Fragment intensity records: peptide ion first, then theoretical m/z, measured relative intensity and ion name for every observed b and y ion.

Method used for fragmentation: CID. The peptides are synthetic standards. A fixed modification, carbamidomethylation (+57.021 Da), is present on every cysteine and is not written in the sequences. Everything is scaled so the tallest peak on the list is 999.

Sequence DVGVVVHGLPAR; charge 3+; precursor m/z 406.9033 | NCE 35
- 123.58, 1 y2^2+
- 172.11, 8 y3^2+
- 175.12, 3 y1
- 215.10, 999 b2
- 228.65, 3 y4^2+
- 246.16, 3 y2
- 257.16, 1 y5^2+
- 272.12, 60 b3
- 343.21, 163 y3
- 353.70, 57 b7^2+
- 371.19, 160 b4
- 375.22, 212 y7^2+
- 382.21, 4 b8^2+
- 424.76, 18 y8^2+
- 438.75, 47 b9^2+
- 456.29, 9 y4
- 470.26, 43 b5
- 474.29, 124 y9^2+
- 487.28, 1 b10^2+
- 513.31, 45 y5
- 522.80, 1 b11^2+
- 552.34, 10 y11^2+
- 569.33, 8 b6
- 650.37, 12 y6
- 706.39, 1 b7
- 749.44, 2 y7
- 763.41, 2 b8
- 848.51, 1 y8
- 876.49, 3 b9

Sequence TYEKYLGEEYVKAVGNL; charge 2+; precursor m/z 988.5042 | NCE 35
- 303.17, 15 y3
- 394.16, 107 b3
- 402.23, 64 y4
- 432.25, 6 y8^2+
- 473.27, 80 y5
- 522.26, 116 b4
- 557.26, 13 b9^2+
- 561.30, 59 y10^2+
- 601.37, 488 y6
- 646.35, 24 y12^2+
- 685.32, 371 b5
- 688.32, 34 b11^2+
- 700.44, 181 y7
- 752.37, 49 b12^2+
- 787.89, 305 b13^2+
- 791.93, 363 y14^2+
- 798.40, 609 b6
- 837.42, 999 b14^2+
- 855.42, 202 b7
- 856.45, 330 y15^2+
- 863.50, 355 y8
- 865.94, 113 b15^2+
- 922.96, 649 b16^2+
- 984.47, 1 b8
- 992.54, 35 y9
- 1113.51, 257 b9
- 1121.58, 164 y10
- 1178.61, 950 y11
- 1276.57, 237 b10
- 1291.69, 546 y12
- 1375.64, 719 b11
- 1454.75, 450 y13
- 1503.74, 286 b12
- 1574.77, 179 b13
- 1582.85, 50 y14
- 1673.84, 82 b14
- 1711.89, 20 y15
- 1730.86, 19 b15
- 1844.91, 1 b16

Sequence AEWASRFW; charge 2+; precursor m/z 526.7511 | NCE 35
- 201.09, 204 b2
- 205.10, 216 y1
- 298.15, 6 y4^2+
- 333.67, 6 y5^2+
- 351.17, 18 b6^2+
- 352.17, 440 y2
- 387.17, 280 b3
- 424.71, 40 b7^2+
- 426.71, 999 y6^2+
- 458.20, 299 b4
- 491.23, 38 y7^2+
- 508.27, 272 y3
- 545.24, 60 b5
- 595.30, 491 y4
- 666.34, 451 y5
- 701.34, 471 b6
- 848.40, 400 b7
- 852.42, 681 y6
- 981.46, 1 y7

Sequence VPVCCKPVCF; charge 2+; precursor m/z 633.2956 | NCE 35
- 197.13, 40 b2
- 296.20, 33 b3
- 325.67, 3 y5^2+
- 326.12, 133 y2
- 372.68, 2 b6^2+
- 405.69, 1 y6^2+
- 421.21, 6 b7^2+
- 425.19, 6 y3
- 456.23, 43 b4
- 470.74, 18 b8^2+
- 485.70, 50 y7^2+
- 522.24, 85 y4
- 535.24, 43 y8^2+
- 550.76, 266 b9^2+
- 583.76, 999 y9^2+
- 616.26, 45 b5
- 650.33, 46 y5
- 744.35, 102 b6
- 810.36, 116 y6
- 841.41, 45 b7
- 940.47, 209 b8
- 970.39, 255 y7
- 1069.46, 138 y8
- 1100.51, 11 b9
- 1166.52, 20 y9

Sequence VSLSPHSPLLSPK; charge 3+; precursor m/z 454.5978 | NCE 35
- 147.11, 1 y1
- 166.10, 1 y3^2+
- 187.11, 112 b2
- 222.64, 1 y4^2+
- 244.17, 5 y2
- 279.19, 1 y5^2+
- 300.19, 6 b3
- 311.17, 14 b6^2+
- 327.71, 20 y6^2+
- 331.20, 7 y3
- 354.69, 20 b7^2+
- 371.23, 14 y7^2+
- 387.22, 17 b4
- 403.21, 3 b8^2+
- 439.76, 79 y8^2+
- 444.28, 8 y4
- 484.28, 1 b5
- 488.28, 135 y9^2+
- 516.30, 1 b10^2+
- 531.80, 115 y10^2+
- 557.37, 2 y5
- 559.81, 3 b11^2+
- 588.34, 999 y11^2+
- 608.34, 2 b12^2+
- 621.34, 6 b6
- 631.86, 809 y12^2+
- 654.42, 39 y6
- 708.37, 5 b7
- 741.45, 25 y7
- 805.42, 1 b8
- 878.51, 3 y8
- 918.50, 1 b9
- 975.56, 4 y9
- 1031.59, 1 b10
- 1062.59, 1 y10
- 1118.62, 1 b11

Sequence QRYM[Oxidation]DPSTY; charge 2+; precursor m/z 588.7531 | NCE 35
- 182.08, 108 y1
- 283.13, 235 y2
- 285.17, 46 b2
- 298.14, 1 b4^2+
- 355.65, 1 b5^2+
- 370.16, 21 y3
- 404.18, 39 b6^2+
- 448.23, 52 b3
- 467.21, 556 y4
- 498.22, 999 b8^2+
- 582.24, 40 y5
- 595.27, 55 b4
- 710.29, 537 b5
- 729.28, 15 y6
- 807.35, 55 b6
- 892.34, 64 y7
- 894.38, 264 b7
- 995.43, 124 b8
- 1048.44, 4 y8